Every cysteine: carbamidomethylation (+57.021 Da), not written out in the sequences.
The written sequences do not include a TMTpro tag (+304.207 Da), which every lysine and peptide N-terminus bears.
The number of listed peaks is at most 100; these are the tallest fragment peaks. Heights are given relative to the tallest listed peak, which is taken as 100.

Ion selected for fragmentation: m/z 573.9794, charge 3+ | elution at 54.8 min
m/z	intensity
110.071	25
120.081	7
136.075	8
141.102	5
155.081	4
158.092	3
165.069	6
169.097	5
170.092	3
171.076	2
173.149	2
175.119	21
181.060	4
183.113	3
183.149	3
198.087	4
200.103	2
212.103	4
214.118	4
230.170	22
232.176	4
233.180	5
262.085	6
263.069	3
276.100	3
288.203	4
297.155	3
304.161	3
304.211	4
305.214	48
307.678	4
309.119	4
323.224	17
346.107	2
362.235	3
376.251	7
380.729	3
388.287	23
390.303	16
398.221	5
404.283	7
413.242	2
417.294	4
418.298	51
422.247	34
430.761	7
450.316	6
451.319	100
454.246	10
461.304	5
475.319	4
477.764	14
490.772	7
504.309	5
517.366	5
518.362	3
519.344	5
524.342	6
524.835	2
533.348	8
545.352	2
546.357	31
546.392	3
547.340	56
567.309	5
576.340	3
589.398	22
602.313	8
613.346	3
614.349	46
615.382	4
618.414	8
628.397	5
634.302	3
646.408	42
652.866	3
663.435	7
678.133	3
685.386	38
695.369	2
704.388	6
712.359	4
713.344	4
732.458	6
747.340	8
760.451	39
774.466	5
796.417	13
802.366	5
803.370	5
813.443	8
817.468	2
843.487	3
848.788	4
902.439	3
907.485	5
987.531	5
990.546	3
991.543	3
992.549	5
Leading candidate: LEVNM[Oxidation]QAM[Dioxidation]K
Probability: 0.90
Modified residues: oxidation on M5 and dioxidation on M8; Elemental formula: C60[13C]14H128N14[15N]4O23S2; Precursor mass error: -1.7 ppm; Matched intensity: 50%; Bond coverage: 8 of 8; Species: Homo sapiens; Observed mass: 1718.916 Da; Order not shown by the fragments: none
Peaks accounted for: {"200.103": "int(QA)", "214.118": "int(VN)", "262.085": "int(NM[Oxidation])", "276.100": "int(M[Oxidation]Q)", "305.214": "cleaved tag", "307.678": "y2 2+", "390.303": "a1", "418.298": "b1", "451.319": "y1", "519.344": "a2", "547.340": "b2", "614.349": "y2", "618.414": "a3", "628.397": "b3-H2O", "646.408": "b3", "685.386": "y3", "732.458": "a4", "760.451": "b4", "796.417": "y4-NH3", "813.443": "y4", "843.487": "b5-CH4SO", "907.485": "b5"}

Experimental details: Species of origin: Homo sapiens. For digestion, trypsin was used. The fragmentation method was HCD, and the measurements were made on Orbitrap Exploris 480.